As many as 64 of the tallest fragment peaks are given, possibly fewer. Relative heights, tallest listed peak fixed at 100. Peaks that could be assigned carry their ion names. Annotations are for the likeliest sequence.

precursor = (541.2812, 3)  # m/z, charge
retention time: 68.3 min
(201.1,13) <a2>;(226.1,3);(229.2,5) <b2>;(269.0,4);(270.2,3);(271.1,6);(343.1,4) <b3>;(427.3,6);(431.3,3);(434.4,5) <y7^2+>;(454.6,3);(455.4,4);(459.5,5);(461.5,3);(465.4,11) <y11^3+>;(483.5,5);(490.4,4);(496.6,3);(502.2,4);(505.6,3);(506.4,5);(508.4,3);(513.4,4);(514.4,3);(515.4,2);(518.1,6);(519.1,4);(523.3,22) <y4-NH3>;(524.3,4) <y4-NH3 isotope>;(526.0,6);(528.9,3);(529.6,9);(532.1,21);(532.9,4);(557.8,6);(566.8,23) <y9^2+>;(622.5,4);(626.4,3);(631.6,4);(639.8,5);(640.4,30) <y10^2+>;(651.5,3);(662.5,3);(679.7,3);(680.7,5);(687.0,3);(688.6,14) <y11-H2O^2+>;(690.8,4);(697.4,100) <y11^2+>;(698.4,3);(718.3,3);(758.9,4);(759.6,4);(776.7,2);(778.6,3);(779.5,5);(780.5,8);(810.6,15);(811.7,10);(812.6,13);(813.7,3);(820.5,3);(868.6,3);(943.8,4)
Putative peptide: DLNFEK[Label:13C(6)15N(2)]PTEIQNR[Label:13C(6)15N(4)]
Probability correct: 99%
Elemental formula: C57[13C]12H110N14[15N]6O24
Monoisotopic mass: 1620.8227 Da
Mass error: -0.5 ppm
Matched intensity: 48%
Taxon: Staphylococcus aureus
Residues the ladder does not order: D1-L2, E5-K6, P7-R13

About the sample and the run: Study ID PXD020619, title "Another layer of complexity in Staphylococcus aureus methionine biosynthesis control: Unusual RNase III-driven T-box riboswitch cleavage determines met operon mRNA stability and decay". Sample from Staphylococcus aureus subsp. aureus str. Newman. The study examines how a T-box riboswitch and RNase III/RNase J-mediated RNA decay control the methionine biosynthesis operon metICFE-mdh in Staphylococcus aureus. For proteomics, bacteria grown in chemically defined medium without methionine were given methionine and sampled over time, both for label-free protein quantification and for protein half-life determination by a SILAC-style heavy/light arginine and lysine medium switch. The proteins underwent trypsin digestion. Fragmentation | CID. MS2 resolution: low (0.5 m/z tolerance).